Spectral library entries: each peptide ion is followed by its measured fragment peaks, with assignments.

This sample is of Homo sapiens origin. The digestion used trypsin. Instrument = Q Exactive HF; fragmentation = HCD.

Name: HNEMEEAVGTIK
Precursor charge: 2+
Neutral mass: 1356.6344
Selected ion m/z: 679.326
120.081	0.31;
129.102	0.60 (y1-H2O);
130.087	0.31 (y1-NH3);
133.061	0.22;
136.075	0.14;
147.113	0.50 (y1);
171.112	0.14 (int AV);
175.119	0.42;
207.088	0.28;
223.155	0.16;
226.155	0.14;
228.135	0.26 (int AVG);
235.084	0.21 (b2-NH3);
244.092	0.23 (int NE);
251.150	0.22;
252.109	1.00 (b2);
260.197	0.25 (y2);
304.161	0.13;
363.138	0.24 (b3-H2O);
381.150	0.22 (b3);
418.265	0.47 (y4);
421.160	0.14 (b7++);
517.335	0.23 (y5);
588.369	0.17 (y6);
662.308	0.14;
670.323	0.30 (p-H2O++);
670.799	0.42 (p-NH3++);
671.288	0.16;
753.329	0.15;
770.272	0.22 (b6);
841.310	0.44 (b7);
846.448	0.17 (y8);
940.384	0.23 (b8);
977.494	0.17 (y9);
1080.440	0.23 (b10-H2O);
1098.478	0.21;
1106.547	0.53 (y10);
1107.564	0.28;
1220.586	0.50 (y11);
1231.556	0.20
Confidence: high

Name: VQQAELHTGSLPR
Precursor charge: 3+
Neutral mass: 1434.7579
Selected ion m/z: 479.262
120.081	0.26;
129.066	0.14;
129.102	0.52;
130.086	0.22;
136.076	0.48;
143.118	0.32;
147.113	0.41;
175.119	0.55 (y1);
194.081	0.14;
197.128	0.20;
201.087	0.14 (int AE);
201.123	0.14 (int SL);
211.107	0.26 (b2-NH3);
215.139	0.18;
228.134	0.38 (b2);
234.145	0.21;
240.097	0.19;
244.166	0.19;
251.149	0.16 (int LH);
255.145	0.24 (y2-NH3);
260.197	0.14;
272.172	0.24 (y2);
311.135	0.26 (int QAE-H2O);
329.145	0.17 (int QAE);
375.205	0.43 (y7-H2O++);
384.211	0.34 (y7++);
431.749	0.19 (y8-H2O++);
481.277	0.18;
509.295	0.32;
529.309	0.51 (y5);
532.327	0.31;
540.795	0.25 (y10++);
587.304	0.28;
595.817	0.36 (y11-H2O++);
596.313	0.50 (y11-NH3++);
630.357	1.00 (y6);
660.354	0.24;
717.390	0.38;
767.416	0.53 (y7);
880.503	0.17 (y8)
Confidence: high

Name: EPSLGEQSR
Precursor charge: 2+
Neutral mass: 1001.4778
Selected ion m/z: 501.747
120.081	0.13;
129.065	0.09;
129.102	0.08;
130.086	0.05;
136.076	0.03;
147.112	0.07;
155.082	0.05;
173.129	0.09;
175.119	0.23 (y1);
187.071	0.03;
191.117	0.04;
197.128	0.39;
209.093	0.04 (b2-H2O);
210.175	0.04;
215.139	0.36;
225.123	0.12;
227.066	0.10;
243.133	0.06;
245.077	0.07;
258.624	0.22;
272.171	0.14;
289.187	0.05;
290.146	0.17;
296.124	0.07 (b3-H2O);
299.062	0.10;
354.164	0.04;
390.210	0.05 (y3);
419.190	0.05;
472.175	0.03;
493.236	0.09 (p-NH3++);
499.215	0.05;
516.241	1.00;
519.253	0.04 (y4);
576.273	0.29 (y5);
631.266	0.13;
675.329	0.06;
689.353	0.03 (y6);
742.297	0.07;
760.308	0.18;
776.388	0.08 (y7)
Confidence: high

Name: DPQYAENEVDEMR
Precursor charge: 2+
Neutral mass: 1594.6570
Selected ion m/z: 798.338
171.077	0.13;
175.119	0.23 (y1);
185.092	0.33 (a2);
195.075	0.09 (b2-H2O);
212.103	0.20;
213.087	0.18 (b2);
226.119	0.22 (int PQ);
230.113	0.34;
306.111	0.12;
306.160	0.17 (y2);
323.135	0.14 (b3-H2O);
341.145	0.38 (b3);
420.221	0.13;
435.204	0.21 (y3);
452.182	0.09;
469.205	0.14;
470.191	0.15;
487.213	0.11;
504.207	0.16 (b4);
521.268	0.16;
545.301	0.12;
550.229	0.14 (y4);
634.353	0.15;
649.298	0.13 (y5);
705.390	0.19;
745.385	0.24;
778.339	0.11 (y6);
788.405	0.26;
788.907	0.44;
892.380	0.25 (y7);
905.504	0.10;
992.539	0.09;
1021.425	0.31 (y8);
1089.590	1.00;
1092.455	0.64 (y9);
1191.640	0.10;
1255.527	0.45 (y10);
1278.674	0.09;
1364.706	0.16;
1365.707	0.20
Confidence: high

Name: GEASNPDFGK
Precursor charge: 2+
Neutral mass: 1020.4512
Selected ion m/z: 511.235
124.039	0.12;
129.102	0.16 (y1-H2O);
136.076	0.08;
141.066	0.49;
147.113	0.16 (y1);
159.076	0.83 (a2);
175.119	0.26;
185.092	0.18 (int PD-CO);
187.071	0.99 (b2);
201.087	0.09 (int EA);
204.134	0.22 (y2);
213.087	0.24 (int PD);
235.118	0.08;
258.109	0.19 (b3);
282.107	0.08;
300.118	0.09;
310.102	0.14;
312.177	0.08;
327.129	0.11 (b4-H2O);
328.113	0.26;
351.202	0.57 (y3);
360.154	0.10 (int PDF);
370.688	0.10;
405.713	0.11;
445.233	0.08;
454.240	0.52;
458.272	0.52;
466.229	0.10 (y4);
492.217	0.09;
493.222	0.14;
545.272	0.11 (y5-H2O);
563.283	1.00 (y5);
595.330	0.20;
677.325	0.25 (y6);
723.389	0.26;
761.382	0.12;
764.357	0.35 (y7);
810.421	0.27;
835.394	0.47 (y8);
836.384	0.18
Confidence: high

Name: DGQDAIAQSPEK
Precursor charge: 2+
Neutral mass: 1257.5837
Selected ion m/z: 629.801
120.081	0.16;
129.102	0.41 (y1-H2O);
143.118	0.21;
147.077	0.16;
147.113	0.28 (y1);
157.061	0.16;
171.113	0.16;
173.056	0.14 (b2);
175.119	1.00;
183.113	0.15;
209.707	0.16;
244.092	0.15;
255.145	0.25;
286.151	0.15;
289.022	0.35;
301.114	0.18 (b3);
307.032	0.15;
343.208	0.43;
361.182	0.36;
373.209	0.44 (y3);
400.190	0.31;
452.224	0.23;
458.235	0.38;
460.240	0.49 (y4);
487.177	0.17 (b5);
543.268	0.21;
588.302	0.15 (y5);
601.339	0.26;
611.321	0.23;
612.336	0.28;
643.310	0.15;
659.335	0.78 (y6);
678.828	0.35;
743.352	0.55;
772.423	0.53 (y7);
821.395	0.49;
843.456	0.25 (y8);
845.452	0.15;
856.909	0.22;
958.484	0.32 (y9)
Confidence: high